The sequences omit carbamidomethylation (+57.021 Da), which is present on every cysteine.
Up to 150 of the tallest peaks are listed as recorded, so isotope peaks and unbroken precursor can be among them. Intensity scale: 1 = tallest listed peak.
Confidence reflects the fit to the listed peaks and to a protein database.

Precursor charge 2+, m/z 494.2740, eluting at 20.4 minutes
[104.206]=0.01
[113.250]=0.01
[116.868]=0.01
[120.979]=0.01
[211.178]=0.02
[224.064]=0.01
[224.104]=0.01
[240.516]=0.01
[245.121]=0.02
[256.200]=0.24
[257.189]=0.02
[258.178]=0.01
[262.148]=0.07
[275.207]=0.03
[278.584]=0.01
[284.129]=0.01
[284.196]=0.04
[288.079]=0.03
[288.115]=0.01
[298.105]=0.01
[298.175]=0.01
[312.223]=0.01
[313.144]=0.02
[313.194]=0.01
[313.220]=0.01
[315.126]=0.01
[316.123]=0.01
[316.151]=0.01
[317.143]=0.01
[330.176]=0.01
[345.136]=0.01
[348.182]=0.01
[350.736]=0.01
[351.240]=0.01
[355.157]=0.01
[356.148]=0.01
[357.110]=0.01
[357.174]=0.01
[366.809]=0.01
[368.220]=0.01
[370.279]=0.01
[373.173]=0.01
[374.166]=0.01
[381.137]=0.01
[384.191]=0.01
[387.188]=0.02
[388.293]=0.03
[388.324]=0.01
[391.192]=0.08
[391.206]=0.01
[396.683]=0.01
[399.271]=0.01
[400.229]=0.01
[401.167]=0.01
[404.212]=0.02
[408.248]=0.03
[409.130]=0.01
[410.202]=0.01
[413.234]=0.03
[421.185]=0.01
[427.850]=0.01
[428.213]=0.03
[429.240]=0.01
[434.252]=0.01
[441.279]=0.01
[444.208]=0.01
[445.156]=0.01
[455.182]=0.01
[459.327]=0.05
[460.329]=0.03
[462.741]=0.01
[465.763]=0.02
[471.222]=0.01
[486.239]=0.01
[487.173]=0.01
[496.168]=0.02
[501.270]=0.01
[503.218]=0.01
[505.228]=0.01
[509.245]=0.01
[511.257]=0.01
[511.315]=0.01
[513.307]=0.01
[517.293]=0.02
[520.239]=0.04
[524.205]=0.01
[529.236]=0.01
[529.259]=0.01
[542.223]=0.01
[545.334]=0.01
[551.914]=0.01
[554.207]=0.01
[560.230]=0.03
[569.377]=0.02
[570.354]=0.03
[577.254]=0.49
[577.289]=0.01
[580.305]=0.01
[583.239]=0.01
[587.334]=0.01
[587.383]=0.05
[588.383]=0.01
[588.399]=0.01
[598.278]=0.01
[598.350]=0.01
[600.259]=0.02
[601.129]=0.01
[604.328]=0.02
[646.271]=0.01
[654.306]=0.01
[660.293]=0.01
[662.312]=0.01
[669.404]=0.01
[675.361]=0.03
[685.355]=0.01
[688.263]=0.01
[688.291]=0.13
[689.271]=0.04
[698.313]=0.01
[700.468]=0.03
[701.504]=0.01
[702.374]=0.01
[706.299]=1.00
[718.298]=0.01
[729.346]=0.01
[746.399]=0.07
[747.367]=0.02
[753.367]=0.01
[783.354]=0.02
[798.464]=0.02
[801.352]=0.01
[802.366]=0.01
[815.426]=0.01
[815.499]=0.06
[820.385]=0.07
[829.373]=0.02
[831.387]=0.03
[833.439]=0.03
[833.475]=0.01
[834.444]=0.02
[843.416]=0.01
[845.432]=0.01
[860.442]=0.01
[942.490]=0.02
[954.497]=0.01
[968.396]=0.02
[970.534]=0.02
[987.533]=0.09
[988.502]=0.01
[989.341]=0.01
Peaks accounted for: 258.178 (y2-NH3), 275.207 (y2), 288.079 (b3), 350.736 (y6 2+), 370.279 (y3-H2O), 388.293 (y3), 401.167 (b4), 408.248 (y7 2+), 459.327 (y4), 460.329 (y4 13C), 465.763 (y8 2+), 570.354 (y5-NH3), 583.239 (b6-NH3), 587.383 (y5), 588.383 (y5 13C), 600.259 (b6), 700.468 (y6), 798.464 (y7-NH3), 815.499 (y7)
Rank 1: GDDLQAIKK, 0.90
Mods: none | Chemical formula: C42H74N12O15 | Monoisotopic mass: 986.5397 Da | Backbone bonds with an ion: 7 of 8 | Source protein: Heterogeneous nuclear ribonucleoproteins C1/C2 (HNRNPC, P07910) | Protein positions: 190-198 | Taxon: Homo sapiens | Observed mass: 986.533 Da

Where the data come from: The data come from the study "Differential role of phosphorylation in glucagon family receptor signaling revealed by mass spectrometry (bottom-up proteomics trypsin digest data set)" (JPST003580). Sample source (organism): Homo sapiens. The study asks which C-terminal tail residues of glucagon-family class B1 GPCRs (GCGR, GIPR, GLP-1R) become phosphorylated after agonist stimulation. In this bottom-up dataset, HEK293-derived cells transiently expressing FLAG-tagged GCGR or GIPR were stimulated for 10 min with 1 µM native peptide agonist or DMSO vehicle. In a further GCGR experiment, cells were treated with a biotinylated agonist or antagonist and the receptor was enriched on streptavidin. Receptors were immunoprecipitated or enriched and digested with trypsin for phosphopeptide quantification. Sample details: strain: FreeStyle 293-F; material: cells; treatment: biotinylated GCGR agonist; dose: 1 µM; time: 10 min. Enzyme used for proteolysis: trypsin.